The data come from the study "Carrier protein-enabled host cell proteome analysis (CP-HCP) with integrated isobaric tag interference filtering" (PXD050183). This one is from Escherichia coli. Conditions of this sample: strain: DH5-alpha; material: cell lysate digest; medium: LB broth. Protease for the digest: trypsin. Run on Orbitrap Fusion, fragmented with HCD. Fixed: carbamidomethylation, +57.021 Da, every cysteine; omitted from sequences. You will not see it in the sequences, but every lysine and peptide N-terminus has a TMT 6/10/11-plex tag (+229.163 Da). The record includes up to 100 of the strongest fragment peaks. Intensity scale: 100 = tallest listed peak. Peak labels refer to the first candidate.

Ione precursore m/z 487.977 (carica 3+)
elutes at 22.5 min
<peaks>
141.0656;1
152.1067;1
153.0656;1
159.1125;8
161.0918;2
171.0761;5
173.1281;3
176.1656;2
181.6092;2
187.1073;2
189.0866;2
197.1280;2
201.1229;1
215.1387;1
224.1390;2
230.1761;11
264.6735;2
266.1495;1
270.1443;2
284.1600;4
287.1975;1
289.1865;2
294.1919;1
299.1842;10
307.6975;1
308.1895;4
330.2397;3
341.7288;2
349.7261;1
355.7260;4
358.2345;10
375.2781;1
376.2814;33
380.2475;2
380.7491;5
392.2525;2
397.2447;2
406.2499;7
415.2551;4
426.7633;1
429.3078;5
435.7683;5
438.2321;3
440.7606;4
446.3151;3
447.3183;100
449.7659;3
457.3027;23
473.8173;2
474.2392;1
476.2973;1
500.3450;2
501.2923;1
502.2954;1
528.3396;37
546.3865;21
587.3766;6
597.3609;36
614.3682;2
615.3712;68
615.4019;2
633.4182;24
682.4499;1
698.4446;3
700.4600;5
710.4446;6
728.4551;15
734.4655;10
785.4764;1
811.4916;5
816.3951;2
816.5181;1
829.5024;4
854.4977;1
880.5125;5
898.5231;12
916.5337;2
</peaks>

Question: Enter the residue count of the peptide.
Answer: 11 residues in total.

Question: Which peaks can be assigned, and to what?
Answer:
376.2814  y1 +K
447.3183  y2 +A
546.3865  y3 +V
633.4182  y4 +S
734.4655  y5 +T
287.1975  b1 +G
358.2345  b2 +A
457.3027  b3 +V
528.3396  b4 +A
615.3712  b5 +S
728.4551  b6 +L
829.5024  b7 +T
916.5337  b8 +S
615.4019  y4-H2O
597.3609  b5-H2O
710.4446  b6-H2O
811.4916  b7-H2O
898.5231  b8-H2O
330.2397  a2
429.3078  a3
500.3450  a4
587.3766  a5
700.4600  a6
159.1125  int(SV-CO)
161.0918  int(TS-CO)
171.0761  int(TS-H2O)
187.1073  int(SV)
189.0866  int(TS)
197.1280  int(LT-H2O)
215.1387  int(LT)

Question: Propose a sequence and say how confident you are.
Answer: GAVASLTSVAK
How sure: almost certain
Other possibilities: nothing close

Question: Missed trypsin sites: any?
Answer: It has none.

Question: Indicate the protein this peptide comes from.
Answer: Formate acetyltransferase 1 (pflB, P09373), residues 644 to 654; it is shared, with other genes numbering 1.